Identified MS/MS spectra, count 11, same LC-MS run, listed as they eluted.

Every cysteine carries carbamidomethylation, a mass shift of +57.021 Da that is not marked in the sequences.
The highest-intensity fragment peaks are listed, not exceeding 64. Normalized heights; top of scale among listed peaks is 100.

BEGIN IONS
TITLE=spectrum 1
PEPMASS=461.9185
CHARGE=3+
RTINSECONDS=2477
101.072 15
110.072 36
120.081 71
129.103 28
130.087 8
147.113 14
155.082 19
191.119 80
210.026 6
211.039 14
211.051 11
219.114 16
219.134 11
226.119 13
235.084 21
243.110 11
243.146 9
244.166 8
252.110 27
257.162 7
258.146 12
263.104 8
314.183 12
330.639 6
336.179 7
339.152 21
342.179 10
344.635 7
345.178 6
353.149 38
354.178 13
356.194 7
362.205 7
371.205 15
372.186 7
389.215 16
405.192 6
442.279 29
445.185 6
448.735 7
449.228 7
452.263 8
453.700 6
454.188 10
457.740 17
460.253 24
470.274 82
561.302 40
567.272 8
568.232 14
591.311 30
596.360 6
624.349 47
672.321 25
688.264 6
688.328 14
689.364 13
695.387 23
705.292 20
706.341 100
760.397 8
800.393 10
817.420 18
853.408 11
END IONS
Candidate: KGGAGVPGAQTANQK (0.99)
PTMs: none | Neutral mass: 1382.734 Da
Fragment assignments:
- imm Q, 101.072
- y(1)-18, 129.103
- y(1)-17, 130.087
- y(1), 147.113
- b(3)-17, 226.119
- internal-GGAG, 243.110
- b(3), 243.146
- y(2)-18, 257.162
- y(2)-17, 258.146
- b(4), 314.183
- y(6)-18^2+, 336.179
- b(5)-17, 354.178
- b(5), 371.205
- y(3)-17, 372.186
- y(3), 389.215
- a(6), 442.279
- y(9)-18^2+, 448.735
- y(9)-17^2+, 449.228
- b(6)-18, 452.263
- y(9)^2+, 457.740
- y(4), 460.253
- b(6), 470.274
- y(5), 561.302
- b(8), 624.349
- y(6), 689.364
- b(9), 695.387
- y(7), 760.397
- y(8)-17, 800.393
- y(8), 817.420

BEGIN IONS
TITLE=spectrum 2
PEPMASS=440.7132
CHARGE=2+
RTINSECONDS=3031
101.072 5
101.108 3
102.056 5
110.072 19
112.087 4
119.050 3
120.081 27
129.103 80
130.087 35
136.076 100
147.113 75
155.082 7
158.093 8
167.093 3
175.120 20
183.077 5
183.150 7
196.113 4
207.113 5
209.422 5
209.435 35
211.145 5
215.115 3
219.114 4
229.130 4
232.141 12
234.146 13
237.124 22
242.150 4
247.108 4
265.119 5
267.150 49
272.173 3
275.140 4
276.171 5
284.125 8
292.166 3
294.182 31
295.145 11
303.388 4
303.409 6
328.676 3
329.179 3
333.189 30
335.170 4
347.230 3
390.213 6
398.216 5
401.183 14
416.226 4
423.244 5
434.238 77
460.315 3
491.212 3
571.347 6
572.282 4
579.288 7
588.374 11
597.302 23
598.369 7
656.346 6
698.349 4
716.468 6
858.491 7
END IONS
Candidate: [Gln->pyro-Glu]-QATYTTGR (0.99)
PTMs: cyclisation to pyroglutamate on the N-terminus | Species: Drosophila melanogaster | Neutral mass: 879.412 Da
Fragment assignments:
- imm Q, 101.072
- imm R-17, 112.087
- imm Y, 136.076
- a(2), 155.082
- y(1)-17, 158.093
- y(1), 175.120
- b(2), 183.077
- y(2)-17, 215.115
- y(2), 232.141
- b(3), 284.125
- y(3), 333.189
- y(4)-18, 416.226
- y(4), 434.238
- y(5)-18, 579.288
- y(5), 597.302
- y(6), 698.349
Probable second peptide in the scan: YKQLISK, charge 2, m/z 440.27; its peaks: y(1) 147.113, y(2) 234.146, b(2) 292.166, y(3) 347.230, y(4) 460.315, y(5) 588.374, y(6) 716.468

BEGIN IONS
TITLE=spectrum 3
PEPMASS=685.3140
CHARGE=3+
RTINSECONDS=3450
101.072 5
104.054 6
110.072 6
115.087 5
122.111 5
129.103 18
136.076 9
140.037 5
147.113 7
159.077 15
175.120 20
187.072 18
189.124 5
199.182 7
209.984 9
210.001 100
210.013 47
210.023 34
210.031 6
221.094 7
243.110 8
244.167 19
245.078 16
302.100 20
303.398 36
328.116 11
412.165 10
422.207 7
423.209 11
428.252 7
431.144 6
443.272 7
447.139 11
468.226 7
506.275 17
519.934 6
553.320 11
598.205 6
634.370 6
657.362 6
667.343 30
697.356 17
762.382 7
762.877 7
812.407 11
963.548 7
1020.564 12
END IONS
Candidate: DADETEGGGAMGSGGKKPFSR (0.90)
PTMs: none | Species: Drosophila melanogaster | Neutral mass: 2052.920 Da
Fragment assignments:
- imm M, 104.054
- a(2), 159.077
- y(1), 175.120
- b(2), 187.072
- internal-GGGA, 243.110
- b(3), 302.100
- b(4), 431.144
- y(4), 506.275
- y(5), 634.370
- y(15)^2+, 697.356
- y(17)^2+, 812.407
- y(9), 963.548
- y(10), 1020.564

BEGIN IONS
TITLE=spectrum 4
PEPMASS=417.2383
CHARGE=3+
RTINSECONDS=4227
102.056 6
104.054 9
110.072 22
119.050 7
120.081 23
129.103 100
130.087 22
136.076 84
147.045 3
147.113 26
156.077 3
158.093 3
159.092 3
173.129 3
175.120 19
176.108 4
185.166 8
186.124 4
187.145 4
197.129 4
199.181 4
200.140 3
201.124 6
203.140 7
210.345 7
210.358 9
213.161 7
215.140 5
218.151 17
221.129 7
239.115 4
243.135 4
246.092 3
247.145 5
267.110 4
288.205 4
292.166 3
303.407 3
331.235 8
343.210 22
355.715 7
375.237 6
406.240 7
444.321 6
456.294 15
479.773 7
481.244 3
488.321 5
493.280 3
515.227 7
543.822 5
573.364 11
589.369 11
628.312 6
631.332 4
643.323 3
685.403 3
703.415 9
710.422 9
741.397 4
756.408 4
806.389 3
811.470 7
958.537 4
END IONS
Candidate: YKFTHEILAK (0.99)
PTMs: none | Species: Drosophila melanogaster | Neutral mass: 1248.693 Da
Fragment assignments:
- imm E, 102.056
- imm H, 110.072
- imm F, 120.081
- y(1)-18, 129.103
- y(1)-17, 130.087
- imm Y, 136.076
- y(1), 147.113
- y(2)-18, 200.140
- y(2)-17, 201.124
- internal-EI-28, 215.140
- y(2), 218.151
- internal-TH, 239.115
- internal-EI, 243.135
- internal-HE, 267.110
- b(2), 292.166
- y(3), 331.235
- y(6)^2+, 355.715
- y(7)^2+, 406.240
- y(4), 444.321
- y(8)^2+, 479.773
- internal-THEI, 481.244
- internal-HEIL, 493.280
- internal-FTHE, 515.227
- y(9)^2+, 543.822
- y(5), 573.364
- y(6), 710.422
- b(6), 806.389
- y(7), 811.470
- y(8), 958.537

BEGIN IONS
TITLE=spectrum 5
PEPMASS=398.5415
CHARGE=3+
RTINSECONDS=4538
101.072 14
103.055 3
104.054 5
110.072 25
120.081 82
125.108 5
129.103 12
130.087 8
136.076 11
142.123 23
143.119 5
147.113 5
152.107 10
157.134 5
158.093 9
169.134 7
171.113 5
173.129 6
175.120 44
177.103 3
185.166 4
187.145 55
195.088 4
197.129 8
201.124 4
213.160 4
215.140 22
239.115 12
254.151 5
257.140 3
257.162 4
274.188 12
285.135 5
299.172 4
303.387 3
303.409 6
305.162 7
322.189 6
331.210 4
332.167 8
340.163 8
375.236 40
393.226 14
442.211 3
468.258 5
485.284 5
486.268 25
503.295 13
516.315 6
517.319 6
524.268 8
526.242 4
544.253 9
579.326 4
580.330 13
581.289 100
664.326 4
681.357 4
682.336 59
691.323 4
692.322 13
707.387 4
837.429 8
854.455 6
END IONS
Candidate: TTHFGFQTVR (0.99)
PTMs: none | Species: Drosophila melanogaster | Neutral mass: 1192.603 Da
Fragment assignments:
- imm Q, 101.072
- imm H, 110.072
- imm F, 120.081
- y(1)-17, 158.093
- y(1), 175.120
- y(2)-17, 257.162
- y(2), 274.188
- b(3), 340.163
- y(3), 375.236
- y(4)-18, 485.284
- y(4)-17, 486.268
- y(4), 503.295
- b(5)-18, 526.242
- b(5), 544.253
- b(6), 691.323
- y(6), 707.387
- y(7)-17, 837.429
- y(7), 854.455

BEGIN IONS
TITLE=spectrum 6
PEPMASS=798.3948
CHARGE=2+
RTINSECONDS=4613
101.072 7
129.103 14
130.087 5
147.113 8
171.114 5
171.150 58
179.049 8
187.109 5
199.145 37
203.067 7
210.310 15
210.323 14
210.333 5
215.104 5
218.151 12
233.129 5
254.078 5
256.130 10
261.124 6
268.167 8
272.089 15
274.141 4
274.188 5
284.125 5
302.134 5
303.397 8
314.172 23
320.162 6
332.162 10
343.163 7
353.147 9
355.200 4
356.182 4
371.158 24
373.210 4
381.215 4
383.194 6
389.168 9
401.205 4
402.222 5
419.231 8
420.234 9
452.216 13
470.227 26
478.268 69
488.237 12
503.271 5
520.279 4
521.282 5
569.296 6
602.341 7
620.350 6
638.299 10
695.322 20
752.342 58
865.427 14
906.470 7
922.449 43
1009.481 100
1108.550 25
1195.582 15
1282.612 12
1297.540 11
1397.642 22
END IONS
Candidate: VVDSSVSGLGGCPYAK (0.99)
PTMs: only the fixed ones | Neutral mass: 1594.775 Da
Fragment assignments:
- y(1)-18, 129.103
- y(1)-17, 130.087
- y(1), 147.113
- internal-GL, 171.114
- a(2), 171.150
- internal-SV, 187.109
- b(2), 199.145
- internal-DS, 203.067
- internal-VD, 215.104
- y(2), 218.151
- internal-PY-28, 233.129
- internal-SSV-18, 256.130
- internal-PY, 261.124
- internal-SSV, 274.141
- internal-VDS-18, 284.125
- internal-VDS, 302.134
- b(3), 314.172
- internal-PYA, 332.162
- a(4), 373.210
- y(3), 381.215
- b(4)-18, 383.194
- internal-VDSS, 389.168
- b(4), 401.205
- b(5)-18, 470.227
- y(4), 478.268
- b(5), 488.237
- b(6)-18, 569.296
- y(5), 638.299
- y(6), 695.322
- y(7), 752.342
- y(8), 865.427
- y(9), 922.449
- y(10), 1009.481
- y(11), 1108.550
- y(12), 1195.582
- y(13), 1282.612
- y(14), 1397.642

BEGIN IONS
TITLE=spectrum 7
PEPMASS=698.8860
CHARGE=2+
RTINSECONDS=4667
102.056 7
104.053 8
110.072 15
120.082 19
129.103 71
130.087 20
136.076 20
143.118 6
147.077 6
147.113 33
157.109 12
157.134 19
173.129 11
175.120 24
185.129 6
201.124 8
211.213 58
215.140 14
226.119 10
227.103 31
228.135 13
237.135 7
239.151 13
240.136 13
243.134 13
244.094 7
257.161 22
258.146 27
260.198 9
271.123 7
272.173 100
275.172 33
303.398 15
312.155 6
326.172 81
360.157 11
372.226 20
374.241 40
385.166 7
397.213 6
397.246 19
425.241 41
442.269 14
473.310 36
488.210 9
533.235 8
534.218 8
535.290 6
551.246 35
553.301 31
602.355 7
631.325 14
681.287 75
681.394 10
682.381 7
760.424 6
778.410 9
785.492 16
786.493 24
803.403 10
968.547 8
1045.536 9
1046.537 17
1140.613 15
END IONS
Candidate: KQYQQNLFTVK (0.90)
PTMs: none | Species: Drosophila melanogaster | Neutral mass: 1395.757 Da
Fragment assignments:
- imm F, 120.082
- y(1)-18, 129.103
- y(1)-17, 130.087
- imm Y, 136.076
- y(1), 147.113
- b(2)-18, 239.151
- b(2)-17, 240.136
- b(2), 257.161
- y(7)^2+, 425.241
- y(9), 1140.613

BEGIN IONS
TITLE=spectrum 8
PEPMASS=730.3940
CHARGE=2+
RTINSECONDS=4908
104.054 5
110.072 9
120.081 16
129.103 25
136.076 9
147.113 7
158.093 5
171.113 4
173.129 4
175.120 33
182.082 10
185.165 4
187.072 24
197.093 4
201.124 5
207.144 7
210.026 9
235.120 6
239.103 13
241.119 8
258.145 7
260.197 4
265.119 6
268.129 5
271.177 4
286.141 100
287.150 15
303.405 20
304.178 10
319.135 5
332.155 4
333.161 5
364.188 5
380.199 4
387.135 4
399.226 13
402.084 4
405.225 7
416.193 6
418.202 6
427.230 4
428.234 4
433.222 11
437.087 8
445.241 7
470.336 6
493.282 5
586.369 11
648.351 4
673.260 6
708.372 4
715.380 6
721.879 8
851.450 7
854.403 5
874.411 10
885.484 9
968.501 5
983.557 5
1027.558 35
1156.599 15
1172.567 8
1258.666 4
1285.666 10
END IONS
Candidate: FREPTNEINALR (0.90)
PTMs: none | Species: Drosophila melanogaster | Neutral mass: 1458.773 Da
Fragment assignments:
- imm F, 120.081
- y(1)-17, 158.093
- y(1), 175.120
- y(2)-17, 271.177
- b(2)-17, 287.150
- b(2), 304.178
- a(3), 405.225
- b(3)-17, 416.193
- b(3), 433.222
- y(5), 586.369
- precursor-17^2+, 721.879
- b(7), 874.411
- y(9), 1027.558
- y(10), 1156.599
- b(10), 1172.567
- b(11), 1285.666

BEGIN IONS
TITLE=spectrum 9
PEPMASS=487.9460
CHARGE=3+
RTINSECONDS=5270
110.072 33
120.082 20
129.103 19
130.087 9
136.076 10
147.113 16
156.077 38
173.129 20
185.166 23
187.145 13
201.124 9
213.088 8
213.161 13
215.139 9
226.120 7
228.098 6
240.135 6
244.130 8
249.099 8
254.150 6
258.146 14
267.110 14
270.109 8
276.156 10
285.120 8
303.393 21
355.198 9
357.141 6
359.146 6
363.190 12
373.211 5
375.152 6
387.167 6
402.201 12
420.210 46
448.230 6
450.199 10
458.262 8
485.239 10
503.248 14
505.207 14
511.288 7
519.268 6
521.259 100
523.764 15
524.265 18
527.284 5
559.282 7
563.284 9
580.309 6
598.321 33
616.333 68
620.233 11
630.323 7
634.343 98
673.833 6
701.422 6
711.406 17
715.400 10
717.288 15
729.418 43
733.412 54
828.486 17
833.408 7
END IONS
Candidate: DKTISAIVLTGSEK (0.99)
PTMs: none | Species: Drosophila melanogaster | Neutral mass: 1460.816 Da
Fragment assignments:
- y(1)-18, 129.103
- y(1)-17, 130.087
- y(1), 147.113
- internal-IV-28, 185.166
- internal-TI-28, 187.145
- internal-IV, 213.161
- internal-TI, 215.139
- b(2)-18, 226.120
- b(2), 244.130
- y(2)-18, 258.146
- y(2), 276.156
- y(3), 363.190
- internal-TISA, 373.211
- internal-TGSE, 375.152
- y(4)-18, 402.201
- y(4), 420.210
- b(4), 458.262
- y(5)-18, 503.248
- y(5), 521.259
- b(5)-18, 527.284
- b(6)-18, 598.321
- b(6), 616.333
- y(6), 634.343
- a(7), 701.422
- b(7)-18, 711.406
- y(7)-18, 715.400
- b(7), 729.418
- y(7), 733.412
- b(8), 828.486
Probable second peptide in the scan: SLFHNPHVNALPDGYEH, charge 4, m/z 487.49; its peaks: y(1) 156.077, b(2) 201.124, y(2) 285.120, y(4) 505.207, y(5) 620.233, y(6) 717.288, b(7) 833.408

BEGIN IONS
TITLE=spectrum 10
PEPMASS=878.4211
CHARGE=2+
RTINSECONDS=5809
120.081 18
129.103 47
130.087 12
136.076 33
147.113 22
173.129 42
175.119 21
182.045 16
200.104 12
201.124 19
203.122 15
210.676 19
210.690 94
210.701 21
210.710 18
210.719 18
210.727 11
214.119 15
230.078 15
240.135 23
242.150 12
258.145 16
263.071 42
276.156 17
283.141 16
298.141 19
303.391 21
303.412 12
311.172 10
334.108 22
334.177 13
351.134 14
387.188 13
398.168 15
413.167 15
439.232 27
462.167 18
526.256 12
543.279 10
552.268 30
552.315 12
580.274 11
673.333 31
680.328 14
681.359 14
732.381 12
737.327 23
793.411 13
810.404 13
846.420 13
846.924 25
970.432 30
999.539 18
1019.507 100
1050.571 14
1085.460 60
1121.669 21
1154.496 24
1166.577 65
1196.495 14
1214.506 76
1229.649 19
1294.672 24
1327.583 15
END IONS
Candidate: DM[Oxidation]AQKFPEIQFEEK (0.99)
PTMs: oxidation on M2 | Species: Drosophila melanogaster | Neutral mass: 1754.828 Da
Fragment assignments:
- imm F, 120.081
- y(1)-18, 129.103
- y(1)-17, 130.087
- y(1), 147.113
- y(2)-18, 258.145
- b(2), 263.071
- y(2), 276.156
- b(3), 334.108
- y(3)-18, 387.188
- b(4)-64, 398.168
- b(4), 462.167
- y(4), 552.268
- b(6)-64, 673.333
- y(5), 680.328
- b(6), 737.327
- y(6), 793.411
- precursor-64^2+, 846.420
- precursor-64^2+ 13C, 846.924
- y(8), 1019.507
- y(9), 1166.577
- y(10), 1294.672

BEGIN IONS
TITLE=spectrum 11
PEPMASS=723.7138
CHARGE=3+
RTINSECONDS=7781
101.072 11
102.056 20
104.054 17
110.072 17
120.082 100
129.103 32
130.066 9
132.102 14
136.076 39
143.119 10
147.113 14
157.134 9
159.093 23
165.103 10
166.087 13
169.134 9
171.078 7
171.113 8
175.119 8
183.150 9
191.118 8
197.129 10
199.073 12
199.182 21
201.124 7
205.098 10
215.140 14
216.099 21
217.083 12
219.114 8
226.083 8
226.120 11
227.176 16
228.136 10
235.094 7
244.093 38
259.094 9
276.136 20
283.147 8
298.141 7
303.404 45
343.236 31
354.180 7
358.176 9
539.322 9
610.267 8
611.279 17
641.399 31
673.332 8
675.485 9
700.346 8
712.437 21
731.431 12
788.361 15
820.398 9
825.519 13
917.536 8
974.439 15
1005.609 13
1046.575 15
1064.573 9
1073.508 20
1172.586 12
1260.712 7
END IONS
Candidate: FQPQQAADLSEELAGQLPVK (0.90)
PTMs: none | Species: Drosophila melanogaster | Neutral mass: 2168.120 Da
Fragment assignments:
- imm Q, 101.072
- imm E, 102.056
- imm F, 120.082
- y(1)-18, 129.103
- y(1), 147.113
- b(2), 276.136
- y(3), 343.236
- internal-QPQ, 354.180
- internal-PQQAAD, 611.279
- y(6), 641.399
- b(6), 700.346
- y(7), 712.437
- y(8), 825.519

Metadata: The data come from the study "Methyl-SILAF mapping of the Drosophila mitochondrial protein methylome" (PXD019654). Source organism: Drosophila melanogaster. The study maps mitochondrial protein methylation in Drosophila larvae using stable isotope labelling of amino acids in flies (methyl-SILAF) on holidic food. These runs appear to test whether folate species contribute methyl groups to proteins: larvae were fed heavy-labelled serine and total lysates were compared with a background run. Proteins were proteolysed with trypsin. Dissociation method: HCD.